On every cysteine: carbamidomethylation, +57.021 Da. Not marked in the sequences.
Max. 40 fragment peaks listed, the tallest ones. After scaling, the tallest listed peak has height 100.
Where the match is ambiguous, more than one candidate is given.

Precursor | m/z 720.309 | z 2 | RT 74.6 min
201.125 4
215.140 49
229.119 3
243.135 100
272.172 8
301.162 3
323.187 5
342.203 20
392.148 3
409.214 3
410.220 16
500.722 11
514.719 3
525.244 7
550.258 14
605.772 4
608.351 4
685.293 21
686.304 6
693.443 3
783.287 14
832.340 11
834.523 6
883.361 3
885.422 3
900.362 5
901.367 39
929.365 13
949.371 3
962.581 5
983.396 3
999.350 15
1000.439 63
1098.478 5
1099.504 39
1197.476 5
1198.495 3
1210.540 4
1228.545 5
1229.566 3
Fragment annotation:
323.19 y(3) +GDK(+4.03)
410.22 y(4) +S
525.24 y(5) +D
832.34 y(7) +FC
999.35 y(8) +S(+79.97)
1197.48 y(10) +VV
243.14 b(2) +LE
342.20 b(3) +V
901.37 y(8)-98
1000.44 y(9)-98
500.72 y(9)-98^2
1099.50 y(10)-98
550.26 y(10)-98^2
1228.55 y(11)-98
215.14 a(2)
201.13 int. EV-28
229.12 int. EV
Candidates:
  LEVVS(+79.97)FCDSGDK(+4.03) (prob. 99%)
PTMs: phosphorylation on S5 and a SILAC label on K12 | Matched intensity: 76% | Backbone bonds with an ion: 7 of 11 | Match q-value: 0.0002 | Protein's organism: Homo sapiens | Neutral mass: 1438.603 Da

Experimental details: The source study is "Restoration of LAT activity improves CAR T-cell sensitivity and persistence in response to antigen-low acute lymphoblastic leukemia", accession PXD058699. Derived from Homo sapiens. Peptides were generated by digestion with trypsin. Acquisition details: instrument Q Exactive HF-X, fragmentation HCD.